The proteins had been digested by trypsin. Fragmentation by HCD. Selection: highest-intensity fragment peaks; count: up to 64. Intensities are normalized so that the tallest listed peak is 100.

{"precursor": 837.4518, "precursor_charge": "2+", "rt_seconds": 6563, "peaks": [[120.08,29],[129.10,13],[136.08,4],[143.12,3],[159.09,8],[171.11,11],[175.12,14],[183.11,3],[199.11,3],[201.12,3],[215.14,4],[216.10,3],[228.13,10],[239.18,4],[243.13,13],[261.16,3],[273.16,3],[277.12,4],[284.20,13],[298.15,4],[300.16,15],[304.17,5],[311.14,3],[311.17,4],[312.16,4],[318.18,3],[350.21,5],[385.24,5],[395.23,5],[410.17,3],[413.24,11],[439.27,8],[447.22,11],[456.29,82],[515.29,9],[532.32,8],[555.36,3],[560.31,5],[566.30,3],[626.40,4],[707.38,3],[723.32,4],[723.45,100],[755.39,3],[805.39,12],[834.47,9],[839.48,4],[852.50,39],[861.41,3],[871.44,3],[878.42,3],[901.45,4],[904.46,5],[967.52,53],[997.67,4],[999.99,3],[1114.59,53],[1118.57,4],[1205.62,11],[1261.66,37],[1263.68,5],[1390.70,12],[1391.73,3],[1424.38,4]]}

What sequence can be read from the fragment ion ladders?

With m/z 837.4518 and charge 2+, the precursor has a neutral mass of 1672.889 Da.

Start at 19.018 (water plus a proton) and follow the y series from the C-terminus:
y1 175.12: +156.10 = R
y 456.29: +281.17 = a gap, left open
y 555.36: +99.07 = V
y 626.40: +71.04 = A
y 723.45: +97.05 = P
y 852.50: +129.05 = a mass that would fit E
y 967.52: +115.02 = D
y 1114.59: +147.07 = F
y 1261.66: +147.07 = F
y 1390.70: +129.04 = E
Taking the last y ion from MH+ leaves 283.20 = a gap, left open

b series, reading in from the N-terminus, initial value a proton (1.007):
b2 171.11: +170.10 = a gap that fits A + V, or G + L/I (order open)
b3 284.20: +113.09 = L/I
b4 413.24: +129.04 = E
b5 560.31: +147.07 = F
b6 707.38: +147.07 = F

Putting the steps together: <170.10>LEFFD<129.05>PAV<281.17>R. This is not a full sequence. I and L are not distinguished.

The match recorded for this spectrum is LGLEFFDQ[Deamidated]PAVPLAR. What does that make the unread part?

170.10 = LG (calculated 170.106)
129.05 = Q[Deamidated] (calculated 129.043)
281.17 = PLA (calculated 281.174)
Calculated mass 1672.882 Da; observed 1672.889 Da.

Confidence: secure, 99%
Fragment annotation: 120.08: Imm-F, 143.12: a2, 171.11: b2, 175.12: y1, 215.14: int LE-CO, 243.13: int LE, 277.12: int EF, 284.20: b3, 300.16: int GLE, 385.24: a4, 395.23: b4-H2O, 410.17: int FFD, 413.24: b4, 439.27: y4-NH3, 447.22: int GLEF, 456.29: y4, 532.32: a5, 555.36: y5, 560.31: b5, 626.40: y6, 707.38: b6, 723.45: y7, 852.50: y8, 967.52: y9, 1114.59: y10, 1261.66: y11, 1390.70: y12